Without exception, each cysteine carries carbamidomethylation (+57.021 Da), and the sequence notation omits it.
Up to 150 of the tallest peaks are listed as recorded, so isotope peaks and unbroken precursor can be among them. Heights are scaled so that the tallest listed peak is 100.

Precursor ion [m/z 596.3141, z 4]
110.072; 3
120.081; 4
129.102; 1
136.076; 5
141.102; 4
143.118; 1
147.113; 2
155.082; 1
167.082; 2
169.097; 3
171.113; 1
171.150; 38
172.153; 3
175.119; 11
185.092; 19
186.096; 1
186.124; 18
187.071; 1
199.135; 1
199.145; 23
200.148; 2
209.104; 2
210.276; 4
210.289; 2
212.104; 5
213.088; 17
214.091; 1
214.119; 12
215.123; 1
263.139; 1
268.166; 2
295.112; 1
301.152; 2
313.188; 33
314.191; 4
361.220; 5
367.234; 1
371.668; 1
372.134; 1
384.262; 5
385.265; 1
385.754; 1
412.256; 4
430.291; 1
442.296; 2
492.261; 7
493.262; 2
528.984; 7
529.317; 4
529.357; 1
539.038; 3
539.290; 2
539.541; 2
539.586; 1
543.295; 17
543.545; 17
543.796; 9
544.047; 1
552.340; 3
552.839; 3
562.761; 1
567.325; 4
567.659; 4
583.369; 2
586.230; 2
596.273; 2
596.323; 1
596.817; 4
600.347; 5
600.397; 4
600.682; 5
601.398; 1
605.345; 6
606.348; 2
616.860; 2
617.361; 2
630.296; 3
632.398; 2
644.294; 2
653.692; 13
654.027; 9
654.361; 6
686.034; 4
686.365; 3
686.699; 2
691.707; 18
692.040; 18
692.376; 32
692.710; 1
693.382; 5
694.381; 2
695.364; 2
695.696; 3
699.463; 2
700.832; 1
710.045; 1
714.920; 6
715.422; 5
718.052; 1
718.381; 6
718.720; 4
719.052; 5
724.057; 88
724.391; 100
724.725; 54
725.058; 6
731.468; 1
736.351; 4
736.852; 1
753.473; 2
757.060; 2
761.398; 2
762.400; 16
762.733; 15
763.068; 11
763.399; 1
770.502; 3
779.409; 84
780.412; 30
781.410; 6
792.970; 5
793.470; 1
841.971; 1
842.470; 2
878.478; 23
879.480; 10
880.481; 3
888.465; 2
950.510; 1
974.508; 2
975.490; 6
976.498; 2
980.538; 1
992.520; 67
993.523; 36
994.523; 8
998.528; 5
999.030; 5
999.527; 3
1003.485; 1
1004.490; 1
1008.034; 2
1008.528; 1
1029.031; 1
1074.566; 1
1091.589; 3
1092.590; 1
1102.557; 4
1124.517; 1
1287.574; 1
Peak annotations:
175.119 → y1
430.291 → y3
529.357 → y4
600.397 → y5
699.463 → y6
770.502 → y7
385.754 → y7++
442.296 → y8++
552.340 → y10++
616.860 → y11++
714.920 → y13++
792.970 → y14++
528.984 → y14+++
567.325 → y15+++
600.347 → y16+++
653.692 → y17+++
691.707 → y18+++
724.057 → y19+++
543.295 → y19++++
762.400 → y20+++
213.088 → b2
583.369 → y5-NH3
753.473 → y7-NH3
841.971 → y15-NH3++
185.092 → a2
372.134 → int PNC
586.230 → int PNCVD
136.076 → Imm-Y
186.096 → a2 isotope
214.091 → b2 isotope
529.317 → y14+++ isotope
543.545 → y19++++ isotope
543.796 → y19++++ 2nd isotope
544.047 → y19++++ 3rd isotope
552.839 → y10++ isotope
567.659 → y15+++ isotope
600.682 → y16+++ isotope
601.398 → y5 isotope
617.361 → y11++ isotope
654.027 → y17+++ isotope
654.361 → y17+++ 2nd isotope
692.040 → y18+++ isotope
692.376 → y18+++ 2nd isotope
692.710 → y18+++ 3rd isotope
715.422 → y13++ isotope
724.391 → y19+++ isotope
724.725 → y19+++ 2nd isotope
725.058 → y19+++ 3rd isotope
762.733 → y20+++ isotope
763.068 → y20+++ 2nd isotope
763.399 → y20+++ 3rd isotope
793.470 → y14++ isotope
842.470 → y15-NH3++ isotope
Call: PDPNCVDRPVEGYLAVAVVRR (confident, 99%)
Chemical formula: C103H168N32O31S
Matched intensity: 49%
Protein's organism: Homo sapiens
Measured neutral mass: 2381.227 Da
Residues the ladder does not order: P9-V10, G12-Y13, V19-R20

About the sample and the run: The sample originates from Homo sapiens. Experimental condition: material: stimulated saliva; extract: LysC and trypsin digest; method: nano-LC C18 reversed phase, Q Exactive HF, top12 DDA HCD. Tandem mass spectra were obtained by HCD.